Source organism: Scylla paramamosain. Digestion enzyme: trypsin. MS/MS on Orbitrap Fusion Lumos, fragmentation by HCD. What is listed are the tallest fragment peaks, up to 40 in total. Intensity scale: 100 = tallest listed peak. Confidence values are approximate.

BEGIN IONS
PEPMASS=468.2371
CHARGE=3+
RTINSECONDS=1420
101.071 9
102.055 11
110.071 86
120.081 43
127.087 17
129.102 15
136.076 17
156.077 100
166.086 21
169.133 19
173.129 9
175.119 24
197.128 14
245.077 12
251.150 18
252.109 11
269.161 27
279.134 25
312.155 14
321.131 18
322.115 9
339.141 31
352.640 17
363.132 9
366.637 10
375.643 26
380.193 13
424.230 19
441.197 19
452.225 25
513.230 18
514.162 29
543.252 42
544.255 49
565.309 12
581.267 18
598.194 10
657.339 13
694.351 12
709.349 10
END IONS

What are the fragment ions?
{"y(1)": 156.08, "y(2)": 269.16, "y(4)": 513.23, "y(6)": 709.35, "b(4)": 452.23, "b(5)": 565.31, "b(6)": 694.35, "y(2)-H2O": 251.15, "y(3)-H2O": 380.19, "a(2)": 173.13, "a(4)": 424.23, "internal-PVD": 312.16, "internal-SNH-H2O": 321.13, "internal-SNH": 339.14, "internal-EPVD": 441.20, "imm(E)": 102.06, "imm(H)": 110.07}

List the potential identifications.
LSNHLEPVDELH
Certainty: 0.99

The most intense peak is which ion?
The peak at m/z 156.077 is assigned to y(1), which represents the last residue (H), charge 1+.

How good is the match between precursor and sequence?
Since the calculated m/z is 468.2369, the error works out to +0.4 ppm.